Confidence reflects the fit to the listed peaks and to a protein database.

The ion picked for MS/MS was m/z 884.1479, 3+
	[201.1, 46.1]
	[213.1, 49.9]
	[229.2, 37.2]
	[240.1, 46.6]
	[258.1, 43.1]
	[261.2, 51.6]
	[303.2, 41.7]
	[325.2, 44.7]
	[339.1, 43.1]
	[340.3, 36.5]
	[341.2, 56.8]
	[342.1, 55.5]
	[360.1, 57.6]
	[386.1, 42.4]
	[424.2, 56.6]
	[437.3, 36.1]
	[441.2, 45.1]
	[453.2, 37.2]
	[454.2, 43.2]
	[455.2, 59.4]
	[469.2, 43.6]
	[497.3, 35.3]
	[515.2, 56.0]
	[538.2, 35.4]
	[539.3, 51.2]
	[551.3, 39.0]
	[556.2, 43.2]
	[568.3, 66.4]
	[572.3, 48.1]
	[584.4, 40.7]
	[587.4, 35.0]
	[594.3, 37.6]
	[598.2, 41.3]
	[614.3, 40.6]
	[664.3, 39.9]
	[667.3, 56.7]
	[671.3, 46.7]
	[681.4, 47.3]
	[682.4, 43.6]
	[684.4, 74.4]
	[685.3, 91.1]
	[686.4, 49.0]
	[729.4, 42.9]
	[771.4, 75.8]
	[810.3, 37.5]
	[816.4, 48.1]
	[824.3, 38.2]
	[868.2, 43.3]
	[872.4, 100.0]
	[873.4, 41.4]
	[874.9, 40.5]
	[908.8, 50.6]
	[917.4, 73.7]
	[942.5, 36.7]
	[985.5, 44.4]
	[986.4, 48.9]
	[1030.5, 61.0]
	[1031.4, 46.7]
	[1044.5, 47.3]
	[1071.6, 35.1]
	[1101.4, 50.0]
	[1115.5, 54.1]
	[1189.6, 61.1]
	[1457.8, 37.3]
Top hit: LVQNLLIEVEQQEELTSPNLVNK (prob. 99%)
Theoretical neutral mass: 2649.4225 Da; Explained intensity: 24%; Cleavages seen: 12 of 22; Taxon: Trichodesmium erythraeum; Observed mass: 2649.422 Da
Fragment matches:
872.4  y8
771.4  y7
684.4  y6
568.3  b5
455.2  b4
360.1  y3
341.2  b3
261.2  y2
213.1  b2
681.4  b6
985.5  y9
873.4  y8 13C
587.4  y5

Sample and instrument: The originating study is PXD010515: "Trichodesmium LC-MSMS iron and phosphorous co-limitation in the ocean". Organism of origin: Trichodesmium erythraeum IMS101. Sample details: strain: IMS101. Proteolysis was carried out with trypsin. Note that the instrument was Orbitrap Fusion. Fragments were measured at unit resolution, so match them within 0.5 m/z.